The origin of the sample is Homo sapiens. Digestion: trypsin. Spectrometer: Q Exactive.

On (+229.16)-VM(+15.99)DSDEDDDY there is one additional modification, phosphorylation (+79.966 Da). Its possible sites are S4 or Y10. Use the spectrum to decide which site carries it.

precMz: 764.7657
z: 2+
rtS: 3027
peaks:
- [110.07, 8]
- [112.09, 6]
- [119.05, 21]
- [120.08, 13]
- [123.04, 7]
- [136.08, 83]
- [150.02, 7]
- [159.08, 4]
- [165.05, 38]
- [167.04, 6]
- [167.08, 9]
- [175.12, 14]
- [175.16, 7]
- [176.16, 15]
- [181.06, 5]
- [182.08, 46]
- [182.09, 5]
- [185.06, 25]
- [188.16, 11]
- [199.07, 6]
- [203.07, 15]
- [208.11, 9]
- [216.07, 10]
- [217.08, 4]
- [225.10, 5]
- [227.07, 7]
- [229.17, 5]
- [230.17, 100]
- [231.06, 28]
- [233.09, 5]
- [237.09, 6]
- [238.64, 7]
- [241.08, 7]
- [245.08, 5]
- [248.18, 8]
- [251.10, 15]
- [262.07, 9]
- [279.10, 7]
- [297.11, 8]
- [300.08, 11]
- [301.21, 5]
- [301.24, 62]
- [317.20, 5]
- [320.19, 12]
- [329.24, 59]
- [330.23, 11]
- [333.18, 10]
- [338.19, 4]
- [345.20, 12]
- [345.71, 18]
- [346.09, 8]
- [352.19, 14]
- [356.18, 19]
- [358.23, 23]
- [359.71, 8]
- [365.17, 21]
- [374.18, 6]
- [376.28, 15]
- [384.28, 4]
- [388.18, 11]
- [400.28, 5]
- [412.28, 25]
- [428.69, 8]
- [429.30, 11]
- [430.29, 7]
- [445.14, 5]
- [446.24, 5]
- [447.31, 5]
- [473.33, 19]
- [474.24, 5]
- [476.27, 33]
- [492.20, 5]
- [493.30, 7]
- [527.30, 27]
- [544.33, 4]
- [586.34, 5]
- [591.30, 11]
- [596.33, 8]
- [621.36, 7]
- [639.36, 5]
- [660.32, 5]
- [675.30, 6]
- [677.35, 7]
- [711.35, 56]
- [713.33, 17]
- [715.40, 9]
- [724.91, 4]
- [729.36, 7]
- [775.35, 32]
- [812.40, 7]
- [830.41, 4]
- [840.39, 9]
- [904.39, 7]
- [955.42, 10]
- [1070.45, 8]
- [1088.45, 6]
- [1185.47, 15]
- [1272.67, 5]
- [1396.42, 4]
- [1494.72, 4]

S4 fits y1 at 182.08 and y2 at 297.11; the alternative, Y10, fails to. The modification is placed on S4, which gives (+229.16)-VM(+15.99)DS(+79.97)DEDDDY.

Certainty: high, 99%
Identified fragments:
182.08  y1
297.11  y2
329.24  b1
476.27  b2
591.30  b3
279.10  y2-H2O
412.28  b2-CH4SO
527.30  b3-CH4SO
660.32  b4-H3PO4
775.35  b5-H3PO4
904.39  b6-H3PO4
301.24  a1
346.09  int(DDD)
136.08  immonium Y
230.17  intact tag